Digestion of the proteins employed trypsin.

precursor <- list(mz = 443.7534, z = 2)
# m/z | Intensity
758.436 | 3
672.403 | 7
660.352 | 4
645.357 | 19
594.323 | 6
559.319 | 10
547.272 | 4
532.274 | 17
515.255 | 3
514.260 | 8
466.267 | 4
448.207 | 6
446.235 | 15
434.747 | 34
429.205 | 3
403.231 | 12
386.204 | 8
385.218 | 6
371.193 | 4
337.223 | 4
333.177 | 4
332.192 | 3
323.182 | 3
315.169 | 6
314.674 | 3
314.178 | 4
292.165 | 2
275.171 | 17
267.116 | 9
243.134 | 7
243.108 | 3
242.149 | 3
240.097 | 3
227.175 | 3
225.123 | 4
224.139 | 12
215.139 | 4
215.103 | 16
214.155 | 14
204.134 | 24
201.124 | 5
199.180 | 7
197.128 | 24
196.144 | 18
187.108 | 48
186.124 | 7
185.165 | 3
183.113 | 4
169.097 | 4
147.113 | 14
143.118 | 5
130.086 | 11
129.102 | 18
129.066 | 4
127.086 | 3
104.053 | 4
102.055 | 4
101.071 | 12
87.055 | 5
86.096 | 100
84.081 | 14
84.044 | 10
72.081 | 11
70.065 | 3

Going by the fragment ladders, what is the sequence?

The precursor ion (m/z 443.7534, charge 2+) has a neutral mass of 885.492 Da.

Beginning at water plus a proton (19.018), read the y ions from the C-terminus:
y1 147.113: +128.095 = K
y2 204.134: +57.021 = G
y3 275.171: +71.037 = A
y4 403.231: +128.060 = Q
y5 532.274: +129.043 = E
y6 645.357: +113.083 = L/I
y7 758.436: +113.079 = L/I
The gap from the last y ion to the whole peptide (MH+) is 128.06, which corresponds to Q

Peptide match QLLEQAGK; calc. mass 885.492 Da. These steps cannot tell L from I.

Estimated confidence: 0.99
Fragment assignments: imm(E-H2O) (84.04), imm(K-NH3) (84.08), imm(L/I) (86.10), a1 (101.07), imm(E) (102.06), int. AG (129.07), y1-H2O (129.10), y1-NH3 (130.09), y1 (147.11), y2-H2O (186.12), y2-NH3 (187.11), int. LL-CO (199.18), y2 (204.13), a2 (214.16), int. LE-CO (215.14), b2-H2O (224.14), b2-NH3 (225.12), int. LL (227.18), b2 (242.15), int. LE (243.13), y3 (275.17), y6-H2O^2 (314.18), y6^2 (323.18), b3-H2O (337.22), int. LEQ (371.19), y4-H2O (385.22), y4-NH3 (386.20), y4 (403.23), prec-H2O^2 (434.75), b4-H2O (466.27), y5-H2O (514.26), y5 (532.27), b5-H2O (594.32), y6 (645.36), y7 (758.44)